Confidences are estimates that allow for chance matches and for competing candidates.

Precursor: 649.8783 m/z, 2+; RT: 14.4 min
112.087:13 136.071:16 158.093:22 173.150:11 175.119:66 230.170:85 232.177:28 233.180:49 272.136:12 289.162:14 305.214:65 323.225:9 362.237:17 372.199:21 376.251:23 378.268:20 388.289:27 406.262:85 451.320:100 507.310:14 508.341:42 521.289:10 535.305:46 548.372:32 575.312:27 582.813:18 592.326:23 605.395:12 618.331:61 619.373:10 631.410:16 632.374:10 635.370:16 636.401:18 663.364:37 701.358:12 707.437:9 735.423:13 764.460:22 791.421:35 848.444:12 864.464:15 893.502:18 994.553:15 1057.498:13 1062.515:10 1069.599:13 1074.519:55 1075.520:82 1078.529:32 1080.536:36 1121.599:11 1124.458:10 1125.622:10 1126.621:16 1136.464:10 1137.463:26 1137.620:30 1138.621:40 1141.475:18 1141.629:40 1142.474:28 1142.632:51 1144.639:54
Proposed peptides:
1) (+304.21)-TEGAQGK(+304.21) | almost certain
Modifications: a TMTpro tag on the N-terminus and a TMTpro tag on K7
Calculated mass: 1297.7487 Da
Precursor mass error: -5.1 ppm
Intensity explained: 32%
Backbone bonds with an ion: 6 of 6
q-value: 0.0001
Neutral mass: 1297.742 Da
Residues the ladder does not order: none
Annotated peaks: 451.320 -> y(1) +K(+304.21), 508.341 -> y(2) +G, 636.401 -> y(3) +Q, 707.437 -> y(4) +A, 764.460 -> y(5) +G, 893.502 -> y(6) +E, 406.262 -> b(1) +(+304.21)-T, 535.305 -> b(2) +E, 592.326 -> b(3) +G, 663.364 -> b(4) +A, 791.421 -> b(5) +Q, 848.444 -> b(6) +G, 619.373 -> y(3)-17, 378.268 -> a(1), 507.310 -> a(2), 635.370 -> a(4), 305.214 -> intact tag

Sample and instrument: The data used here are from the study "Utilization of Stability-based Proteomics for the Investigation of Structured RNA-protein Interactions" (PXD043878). The sample is from Homo sapiens. LNCaP nuclear lysates treated with RNA ligands; SPROX, TPP or triple helix pulldown; iFASP digestion, TMT 16-plex labelling, offline C18 cleanup; LC-MS/MS on Orbitrap Exploris 480. The proteins underwent trypsin digestion. Tandem mass spectra were obtained on Orbitrap Exploris 480 by means of HCD fragmentation.